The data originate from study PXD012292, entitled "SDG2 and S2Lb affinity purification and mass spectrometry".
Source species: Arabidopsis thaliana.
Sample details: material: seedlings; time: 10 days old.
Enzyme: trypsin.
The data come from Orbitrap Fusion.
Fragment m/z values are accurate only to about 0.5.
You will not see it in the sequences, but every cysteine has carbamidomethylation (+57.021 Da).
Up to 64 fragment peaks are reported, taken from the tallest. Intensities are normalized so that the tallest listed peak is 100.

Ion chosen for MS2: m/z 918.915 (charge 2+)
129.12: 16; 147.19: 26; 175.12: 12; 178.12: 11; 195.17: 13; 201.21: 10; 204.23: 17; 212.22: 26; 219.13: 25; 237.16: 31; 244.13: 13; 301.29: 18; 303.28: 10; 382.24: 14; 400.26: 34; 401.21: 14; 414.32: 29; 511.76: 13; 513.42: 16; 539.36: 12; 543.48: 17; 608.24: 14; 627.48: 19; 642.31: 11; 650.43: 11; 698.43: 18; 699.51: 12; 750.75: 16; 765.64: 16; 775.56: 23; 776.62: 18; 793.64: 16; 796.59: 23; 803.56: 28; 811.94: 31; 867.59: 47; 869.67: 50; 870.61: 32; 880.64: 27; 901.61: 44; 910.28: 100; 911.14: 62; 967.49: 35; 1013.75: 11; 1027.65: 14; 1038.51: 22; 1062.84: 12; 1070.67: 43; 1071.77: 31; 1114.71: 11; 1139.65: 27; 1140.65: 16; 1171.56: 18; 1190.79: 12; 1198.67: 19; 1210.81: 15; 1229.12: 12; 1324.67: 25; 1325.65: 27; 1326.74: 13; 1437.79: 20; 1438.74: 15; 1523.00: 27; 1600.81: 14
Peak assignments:
* 147.19 = y1
* 967.49 = y8
* 1038.51 = y9
* 1139.65 = y10
* 1324.67 = y12
* 1437.79 = y13
* 1600.81 = y14
* 869.67 = y15++
* 237.16 = b2
* 400.26 = b3
* 513.42 = b4
* 627.48 = b5
* 698.43 = b6
* 129.12 = y1-H2O
* 219.13 = b2-H2O
* 382.24 = b3-H2O
* 1171.56 = b11-NH3
* 910.28 = precursor-H2O++
* 1140.65 = y10 13C
* 1438.74 = y13 13C
ID: [Acetyl]-GHYLNATAGTCEEMIK - 40% or [Acetyl]-GHYLNATAGTCEEMLK - 40% or something else - 20%
Observed mass: 1835.815 Da